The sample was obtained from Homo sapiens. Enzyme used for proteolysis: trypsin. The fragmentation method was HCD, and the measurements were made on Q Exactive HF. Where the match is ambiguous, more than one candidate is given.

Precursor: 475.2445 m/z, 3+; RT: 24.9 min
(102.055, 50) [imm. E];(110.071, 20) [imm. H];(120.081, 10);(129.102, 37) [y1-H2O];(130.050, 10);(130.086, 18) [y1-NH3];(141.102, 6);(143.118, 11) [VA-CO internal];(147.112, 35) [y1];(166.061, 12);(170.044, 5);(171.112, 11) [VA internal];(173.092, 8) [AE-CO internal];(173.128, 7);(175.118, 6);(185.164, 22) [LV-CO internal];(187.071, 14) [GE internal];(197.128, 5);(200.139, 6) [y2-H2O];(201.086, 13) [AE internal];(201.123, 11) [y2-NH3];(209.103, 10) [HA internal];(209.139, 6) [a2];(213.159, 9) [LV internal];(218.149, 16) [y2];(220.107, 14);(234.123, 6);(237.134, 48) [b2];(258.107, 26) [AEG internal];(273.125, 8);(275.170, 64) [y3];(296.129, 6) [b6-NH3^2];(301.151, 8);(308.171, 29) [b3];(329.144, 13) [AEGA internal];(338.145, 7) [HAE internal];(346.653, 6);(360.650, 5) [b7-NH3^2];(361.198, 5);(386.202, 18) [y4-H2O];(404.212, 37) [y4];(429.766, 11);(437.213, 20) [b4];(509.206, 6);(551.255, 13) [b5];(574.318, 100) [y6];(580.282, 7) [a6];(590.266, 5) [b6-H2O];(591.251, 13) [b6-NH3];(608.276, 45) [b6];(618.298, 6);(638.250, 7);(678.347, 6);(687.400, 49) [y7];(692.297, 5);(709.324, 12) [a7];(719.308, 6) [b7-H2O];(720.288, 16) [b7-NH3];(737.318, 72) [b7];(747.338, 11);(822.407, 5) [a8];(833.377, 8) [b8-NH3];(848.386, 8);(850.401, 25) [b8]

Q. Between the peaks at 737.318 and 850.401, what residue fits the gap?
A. Here the gap is 113.083, a match for leucine or isoleucine (L/I) with its residue mass of 113.084.

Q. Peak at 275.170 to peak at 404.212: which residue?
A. gap=129.042; residue=glutamate (E); residue mass=129.043

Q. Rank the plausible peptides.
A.
* VHAENGELVAEGAK: 99%

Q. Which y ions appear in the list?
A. y1, y2, y3, y4, y6 and y7.